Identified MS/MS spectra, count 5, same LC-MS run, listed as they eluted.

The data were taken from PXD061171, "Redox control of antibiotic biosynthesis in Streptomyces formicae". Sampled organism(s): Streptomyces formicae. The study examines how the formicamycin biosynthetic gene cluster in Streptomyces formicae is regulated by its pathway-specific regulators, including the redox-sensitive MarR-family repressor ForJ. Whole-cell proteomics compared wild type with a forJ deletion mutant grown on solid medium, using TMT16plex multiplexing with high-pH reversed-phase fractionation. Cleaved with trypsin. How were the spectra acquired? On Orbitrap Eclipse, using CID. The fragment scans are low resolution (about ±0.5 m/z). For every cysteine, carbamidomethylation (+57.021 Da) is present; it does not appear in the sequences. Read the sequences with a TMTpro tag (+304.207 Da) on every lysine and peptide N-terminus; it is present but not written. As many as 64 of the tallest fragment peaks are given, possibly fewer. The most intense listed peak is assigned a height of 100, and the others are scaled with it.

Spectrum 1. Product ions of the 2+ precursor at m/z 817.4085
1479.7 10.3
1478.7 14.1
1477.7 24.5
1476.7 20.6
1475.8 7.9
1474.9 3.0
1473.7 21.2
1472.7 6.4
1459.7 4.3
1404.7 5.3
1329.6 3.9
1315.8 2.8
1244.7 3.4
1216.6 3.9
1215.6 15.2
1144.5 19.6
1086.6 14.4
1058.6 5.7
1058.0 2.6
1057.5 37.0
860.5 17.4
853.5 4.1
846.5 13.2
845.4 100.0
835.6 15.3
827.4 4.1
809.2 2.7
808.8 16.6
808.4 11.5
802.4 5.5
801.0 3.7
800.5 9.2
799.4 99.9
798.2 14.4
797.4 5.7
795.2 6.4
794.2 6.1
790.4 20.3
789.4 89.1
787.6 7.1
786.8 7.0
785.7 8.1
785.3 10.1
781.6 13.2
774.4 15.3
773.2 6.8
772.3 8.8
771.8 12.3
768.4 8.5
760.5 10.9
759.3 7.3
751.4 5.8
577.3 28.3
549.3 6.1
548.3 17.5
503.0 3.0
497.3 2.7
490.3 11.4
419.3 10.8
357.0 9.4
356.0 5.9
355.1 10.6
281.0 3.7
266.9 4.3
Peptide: NASPDAPESAAGSR
Reliability: high, 99%
Modifications: only the fixed ones; Bonds covered: 9 of 13
Labelled peaks:
1479.7 10.3 [unknown]
1478.7 14.1 [unknown]
1477.7 24.5 [unknown]
1476.7 20.6 [unknown]
1475.8 7.9 [unknown]
1474.9 3.0 [unknown]
1473.7 21.2 [unknown]
1472.7 6.4 [unknown]
1459.7 4.3 [b13+]
1404.7 5.3 [unknown]
1329.6 3.9 [unknown]
1315.8 2.8 [b11+]
1244.7 3.4 [b10+]
1216.6 3.9 [y13+ M+1]
1215.6 15.2 [y13+]
1144.5 19.6 [y12+]
1086.6 14.4 [b8+]
1058.6 5.7 [unknown]
1058.0 2.6 [unknown]
1057.5 37.0 [y11+]
860.5 17.4 [b6+]
853.5 4.1 [unknown]
846.5 13.2 [y9+ M+1]
845.4 100.0 [y9+]
835.6 15.3 [unknown]
827.4 4.1 [y9-H2O+]
809.2 2.7 [unknown]
808.8 16.6 [unknown]
808.4 11.5 [p-H2O++]
802.4 5.5 [unknown]
801.0 3.7 [unknown]
800.5 9.2 [unknown]
799.4 99.9 [unknown]
798.2 14.4 [unknown]
797.4 5.7 [unknown]
795.2 6.4 [unknown]
794.2 6.1 [unknown]
790.4 20.3 [b5+ M+1]
789.4 89.1 [b5+]
787.6 7.1 [unknown]
786.8 7.0 [unknown]
785.7 8.1 [unknown]
785.3 10.1 [unknown]
781.6 13.2 [unknown]
774.4 15.3 [y8+]
773.2 6.8 [unknown]
772.3 8.8 [b5-NH3+]
771.8 12.3 [unknown]
768.4 8.5 [unknown]
760.5 10.9 [unknown]
759.3 7.3 [unknown]
751.4 5.8 [unknown]
577.3 28.3 [b3+]
549.3 6.1 [unknown]
548.3 17.5 [y6+]
503.0 3.0 [unknown]
497.3 2.7 [unknown]
490.3 11.4 [b2+]
419.3 10.8 [b1+]
357.0 9.4 [unknown]
356.0 5.9 [unknown]
355.1 10.6 [unknown]
281.0 3.7 [unknown]
266.9 4.3 [unknown]

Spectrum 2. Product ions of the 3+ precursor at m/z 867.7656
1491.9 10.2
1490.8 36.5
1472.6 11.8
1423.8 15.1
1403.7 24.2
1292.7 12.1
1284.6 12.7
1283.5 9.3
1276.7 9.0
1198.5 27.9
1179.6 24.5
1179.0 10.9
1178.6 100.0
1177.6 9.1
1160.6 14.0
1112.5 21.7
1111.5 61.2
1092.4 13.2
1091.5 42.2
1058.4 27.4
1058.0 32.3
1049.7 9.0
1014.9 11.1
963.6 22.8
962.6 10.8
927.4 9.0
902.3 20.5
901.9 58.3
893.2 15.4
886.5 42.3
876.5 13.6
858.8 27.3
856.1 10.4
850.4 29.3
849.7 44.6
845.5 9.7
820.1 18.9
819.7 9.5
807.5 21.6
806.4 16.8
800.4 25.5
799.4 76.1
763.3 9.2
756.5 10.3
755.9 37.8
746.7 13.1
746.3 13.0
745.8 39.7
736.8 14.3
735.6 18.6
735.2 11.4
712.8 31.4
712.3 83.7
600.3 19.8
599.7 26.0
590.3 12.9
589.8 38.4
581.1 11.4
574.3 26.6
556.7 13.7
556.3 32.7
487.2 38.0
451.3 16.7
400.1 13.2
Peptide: SGADQLSQSPQSPQSPQSPQSR
Reliability: high, 99%
Modifications: only the fixed ones; Bonds covered: 11 of 21
Labelled peaks:
1491.9 10.2 [b12+ M+1]
1490.8 36.5 [b12+]
1472.6 11.8 [unknown]
1423.8 15.1 [y13+]
1403.7 24.2 [b11+]
1292.7 12.1 [unknown]
1284.6 12.7 [unknown]
1283.5 9.3 [unknown]
1276.7 9.0 [unknown]
1198.5 27.9 [y11+]
1179.6 24.5 [unknown]
1179.0 10.9 [unknown]
1178.6 100.0 [b9+]
1177.6 9.1 [unknown]
1160.6 14.0 [b9-H2O+]
1112.5 21.7 [y10+ M+1]
1111.5 61.2 [y10+]
1092.4 13.2 [b8+ M+1]
1091.5 42.2 [b8+]
1058.4 27.4 [unknown]
1058.0 32.3 [b18++]
1049.7 9.0 [unknown]
1014.9 11.1 [unknown]
963.6 22.8 [b7+]
962.6 10.8 [unknown]
927.4 9.0 [unknown]
902.3 20.5 [unknown]
901.9 58.3 [b15++]
893.2 15.4 [unknown]
886.5 42.3 [y8+]
876.5 13.6 [b6+]
858.8 27.3 [unknown]
856.1 10.4 [unknown]
850.4 29.3 [unknown]
849.7 44.6 [unknown]
845.5 9.7 [unknown]
820.1 18.9 [y15++]
819.7 9.5 [unknown]
807.5 21.6 [unknown]
806.4 16.8 [unknown]
800.4 25.5 [y7+ M+1]
799.4 76.1 [y7+]
763.3 9.2 [b5+]
756.5 10.3 [unknown]
755.9 37.8 [y14++]
746.7 13.1 [unknown]
746.3 13.0 [unknown]
745.8 39.7 [b12++]
736.8 14.3 [unknown]
735.6 18.6 [unknown]
735.2 11.4 [unknown]
712.8 31.4 [unknown]
712.3 83.7 [y13++]
600.3 19.8 [unknown]
599.7 26.0 [y11++]
590.3 12.9 [unknown]
589.8 38.4 [b9++]
581.1 11.4 [unknown]
574.3 26.6 [y5+]
556.7 13.7 [unknown]
556.3 32.7 [y10++ or y5-H2O+]
487.2 38.0 [y4+]
451.3 16.7 [unknown]
400.1 13.2 [unknown]

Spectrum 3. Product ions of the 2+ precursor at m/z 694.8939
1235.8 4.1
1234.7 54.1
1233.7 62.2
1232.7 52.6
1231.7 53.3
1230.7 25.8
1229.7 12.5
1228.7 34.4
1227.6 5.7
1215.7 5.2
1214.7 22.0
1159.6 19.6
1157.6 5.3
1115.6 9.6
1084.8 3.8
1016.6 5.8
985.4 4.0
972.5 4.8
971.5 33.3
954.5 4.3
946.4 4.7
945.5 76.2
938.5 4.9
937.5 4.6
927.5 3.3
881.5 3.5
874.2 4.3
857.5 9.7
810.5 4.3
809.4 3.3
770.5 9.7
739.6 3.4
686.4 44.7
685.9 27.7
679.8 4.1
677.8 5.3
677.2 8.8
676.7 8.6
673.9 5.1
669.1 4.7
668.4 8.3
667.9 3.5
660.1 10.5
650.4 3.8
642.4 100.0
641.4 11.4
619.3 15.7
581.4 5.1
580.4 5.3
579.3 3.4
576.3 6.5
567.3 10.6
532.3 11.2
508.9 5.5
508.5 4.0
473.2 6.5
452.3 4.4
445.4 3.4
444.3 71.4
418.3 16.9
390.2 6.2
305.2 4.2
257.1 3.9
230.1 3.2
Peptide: LNSPNDAVVR
Reliability: high, 99%
Modifications: only the fixed ones; Bonds covered: 7 of 9
Labelled peaks:
1235.8 4.1 [unknown]
1234.7 54.1 [unknown]
1233.7 62.2 [unknown]
1232.7 52.6 [unknown]
1231.7 53.3 [unknown]
1230.7 25.8 [unknown]
1229.7 12.5 [unknown]
1228.7 34.4 [unknown]
1227.6 5.7 [unknown]
1215.7 5.2 [b9+ M+1]
1214.7 22.0 [b9+]
1159.6 19.6 [unknown]
1157.6 5.3 [unknown]
1115.6 9.6 [b8+]
1084.8 3.8 [unknown]
1016.6 5.8 [b7+]
985.4 4.0 [unknown]
972.5 4.8 [y9+ M+1]
971.5 33.3 [y9+]
954.5 4.3 [y9-NH3+]
946.4 4.7 [b6+ M+1]
945.5 76.2 [b6+]
938.5 4.9 [unknown]
937.5 4.6 [unknown]
927.5 3.3 [b6-H2O+]
881.5 3.5 [unknown]
874.2 4.3 [unknown]
857.5 9.7 [y8+]
810.5 4.3 [unknown]
809.4 3.3 [unknown]
770.5 9.7 [y7+]
739.6 3.4 [unknown]
686.4 44.7 [unknown]
685.9 27.7 [p-H2O++]
679.8 4.1 [unknown]
677.8 5.3 [unknown]
677.2 8.8 [unknown]
676.7 8.6 [unknown]
673.9 5.1 [unknown]
669.1 4.7 [unknown]
668.4 8.3 [unknown]
667.9 3.5 [unknown]
660.1 10.5 [unknown]
650.4 3.8 [unknown]
642.4 100.0 [unknown]
641.4 11.4 [unknown]
619.3 15.7 [b3+]
581.4 5.1 [unknown]
580.4 5.3 [unknown]
579.3 3.4 [unknown]
576.3 6.5 [unknown]
567.3 10.6 [unknown]
532.3 11.2 [b2+]
508.9 5.5 [unknown]
508.5 4.0 [unknown]
473.2 6.5 [unknown]
452.3 4.4 [unknown]
445.4 3.4 [y4+ M+1]
444.3 71.4 [y4+]
418.3 16.9 [b1+]
390.2 6.2 [a1+]
305.2 4.2 [unknown]
257.1 3.9 [unknown]
230.1 3.2 [unknown]

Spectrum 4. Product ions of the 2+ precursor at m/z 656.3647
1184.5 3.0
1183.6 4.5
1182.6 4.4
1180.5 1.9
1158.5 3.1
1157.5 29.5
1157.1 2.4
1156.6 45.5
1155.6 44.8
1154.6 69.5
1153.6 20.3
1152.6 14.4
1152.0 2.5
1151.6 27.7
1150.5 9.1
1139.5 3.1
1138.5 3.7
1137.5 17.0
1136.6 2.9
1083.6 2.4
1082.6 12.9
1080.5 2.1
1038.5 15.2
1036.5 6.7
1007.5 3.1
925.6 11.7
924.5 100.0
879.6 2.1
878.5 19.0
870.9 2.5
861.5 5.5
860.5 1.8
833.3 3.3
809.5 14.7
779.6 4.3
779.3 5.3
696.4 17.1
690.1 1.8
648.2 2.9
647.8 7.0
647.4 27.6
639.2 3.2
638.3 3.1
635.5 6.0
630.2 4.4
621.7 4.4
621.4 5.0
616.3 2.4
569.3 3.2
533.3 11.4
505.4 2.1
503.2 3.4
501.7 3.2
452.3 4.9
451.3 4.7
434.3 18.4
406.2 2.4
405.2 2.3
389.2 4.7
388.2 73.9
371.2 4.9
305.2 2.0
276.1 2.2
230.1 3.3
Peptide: EVYLDNVR
Reliability: high, 99%
Modifications: only the fixed ones; Bonds covered: 7 of 7
Labelled peaks:
1184.5 3.0 [unknown]
1183.6 4.5 [unknown]
1182.6 4.4 [unknown]
1180.5 1.9 [unknown]
1158.5 3.1 [unknown]
1157.5 29.5 [unknown]
1157.1 2.4 [unknown]
1156.6 45.5 [unknown]
1155.6 44.8 [unknown]
1154.6 69.5 [unknown]
1153.6 20.3 [unknown]
1152.6 14.4 [unknown]
1152.0 2.5 [unknown]
1151.6 27.7 [unknown]
1150.5 9.1 [unknown]
1139.5 3.1 [unknown]
1138.5 3.7 [b7+ M+1]
1137.5 17.0 [b7+]
1136.6 2.9 [unknown]
1083.6 2.4 [unknown]
1082.6 12.9 [unknown]
1080.5 2.1 [unknown]
1038.5 15.2 [b6+]
1036.5 6.7 [unknown]
1007.5 3.1 [unknown]
925.6 11.7 [b5+ M+1]
924.5 100.0 [b5+]
879.6 2.1 [y7+ M+1]
878.5 19.0 [y7+]
870.9 2.5 [unknown]
861.5 5.5 [y7-NH3+]
860.5 1.8 [y7-H2O+]
833.3 3.3 [unknown]
809.5 14.7 [b4+]
779.6 4.3 [unknown]
779.3 5.3 [unknown]
696.4 17.1 [b3+]
690.1 1.8 [unknown]
648.2 2.9 [unknown]
647.8 7.0 [unknown]
647.4 27.6 [p-H2O++]
639.2 3.2 [unknown]
638.3 3.1 [unknown]
635.5 6.0 [unknown]
630.2 4.4 [unknown]
621.7 4.4 [unknown]
621.4 5.0 [unknown]
616.3 2.4 [y5+]
569.3 3.2 [unknown]
533.3 11.4 [b2+]
505.4 2.1 [a2+]
503.2 3.4 [y4+]
501.7 3.2 [unknown]
452.3 4.9 [unknown]
451.3 4.7 [unknown]
434.3 18.4 [b1+]
406.2 2.4 [a1+]
405.2 2.3 [unknown]
389.2 4.7 [y3+ M+1]
388.2 73.9 [y3+]
371.2 4.9 [y3-NH3+]
305.2 2.0 [unknown]
276.1 2.2 [unknown]
230.1 3.3 [unknown]

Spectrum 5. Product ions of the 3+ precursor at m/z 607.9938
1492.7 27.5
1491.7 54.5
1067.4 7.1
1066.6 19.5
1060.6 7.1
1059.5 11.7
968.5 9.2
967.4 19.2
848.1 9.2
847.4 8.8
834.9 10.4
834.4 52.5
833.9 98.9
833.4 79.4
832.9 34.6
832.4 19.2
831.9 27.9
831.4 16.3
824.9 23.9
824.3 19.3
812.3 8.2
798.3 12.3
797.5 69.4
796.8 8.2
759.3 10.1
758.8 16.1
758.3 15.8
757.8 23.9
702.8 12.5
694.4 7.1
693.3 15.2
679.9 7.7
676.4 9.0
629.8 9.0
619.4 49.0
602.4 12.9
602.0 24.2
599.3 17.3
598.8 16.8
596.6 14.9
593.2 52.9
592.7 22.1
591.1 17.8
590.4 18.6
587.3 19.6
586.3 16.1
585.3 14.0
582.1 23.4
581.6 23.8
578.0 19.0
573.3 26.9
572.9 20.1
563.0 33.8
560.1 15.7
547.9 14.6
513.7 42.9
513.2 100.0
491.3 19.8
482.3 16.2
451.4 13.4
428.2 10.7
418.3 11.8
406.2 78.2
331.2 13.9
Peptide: LYTDTTLTYDRR
Reliability: fairly high, 90%
Modifications: only the fixed ones; Bonds covered: 5 of 11
Labelled peaks:
1492.7 27.5 [b10+ M+1]
1491.7 54.5 [b10+]
1067.4 7.1 [unknown]
1066.6 19.5 [unknown]
1060.6 7.1 [unknown]
1059.5 11.7 [unknown]
968.5 9.2 [unknown]
967.4 19.2 [unknown]
848.1 9.2 [unknown]
847.4 8.8 [unknown]
834.9 10.4 [unknown]
834.4 52.5 [unknown]
833.9 98.9 [unknown]
833.4 79.4 [unknown]
832.9 34.6 [unknown]
832.4 19.2 [unknown]
831.9 27.9 [unknown]
831.4 16.3 [unknown]
824.9 23.9 [b11++]
824.3 19.3 [unknown]
812.3 8.2 [unknown]
798.3 12.3 [b4+ M+1]
797.5 69.4 [b4+]
796.8 8.2 [unknown]
759.3 10.1 [unknown]
758.8 16.1 [unknown]
758.3 15.8 [unknown]
757.8 23.9 [unknown]
702.8 12.5 [y11++]
694.4 7.1 [y5-NH3+ M+1]
693.3 15.2 [y5-NH3+]
679.9 7.7 [b9-H2O++]
676.4 9.0 [unknown]
629.8 9.0 [unknown]
619.4 49.0 [unknown]
602.4 12.9 [p-H2O+++]
602.0 24.2 [unknown]
599.3 17.3 [unknown]
598.8 16.8 [unknown]
596.6 14.9 [unknown]
593.2 52.9 [unknown]
592.7 22.1 [unknown]
591.1 17.8 [unknown]
590.4 18.6 [unknown]
587.3 19.6 [unknown]
586.3 16.1 [unknown]
585.3 14.0 [unknown]
582.1 23.4 [unknown]
581.6 23.8 [b2+]
578.0 19.0 [unknown]
573.3 26.9 [unknown]
572.9 20.1 [unknown]
563.0 33.8 [unknown]
560.1 15.7 [unknown]
547.9 14.6 [b7-H2O++]
513.7 42.9 [unknown]
513.2 100.0 [y8++]
491.3 19.8 [b6-H2O++]
482.3 16.2 [unknown]
451.4 13.4 [unknown]
428.2 10.7 [y3-H2O+]
418.3 11.8 [b1+]
406.2 78.2 [unknown]
331.2 13.9 [y2+]